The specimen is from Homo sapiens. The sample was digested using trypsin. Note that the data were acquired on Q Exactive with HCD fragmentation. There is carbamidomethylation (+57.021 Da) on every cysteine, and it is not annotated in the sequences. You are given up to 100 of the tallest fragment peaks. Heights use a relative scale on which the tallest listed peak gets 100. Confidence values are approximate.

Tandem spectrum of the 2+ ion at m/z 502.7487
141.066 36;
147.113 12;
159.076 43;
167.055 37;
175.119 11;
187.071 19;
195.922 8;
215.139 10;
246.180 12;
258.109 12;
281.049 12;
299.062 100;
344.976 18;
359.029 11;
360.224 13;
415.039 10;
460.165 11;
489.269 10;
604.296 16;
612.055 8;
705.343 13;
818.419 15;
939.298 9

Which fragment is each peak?
| m/z | ion |
|---|---|
| 147.113 | y1 +K |
| 246.180 | y2 +V |
| 360.224 | y3 +N |
| 489.269 | y4 +E |
| 604.296 | y5 +D |
| 705.343 | y6 +T |
| 818.419 | y7 +L |
| 187.071 | b2 +GE |
| 159.076 | a2 |
| 460.165 | int. TDEN |

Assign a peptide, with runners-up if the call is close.
GELTDENVK (99%)

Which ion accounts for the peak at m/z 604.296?
The m/z 604.296 peak is y5, meaning the last 5 residues (DENVK), charge 1+.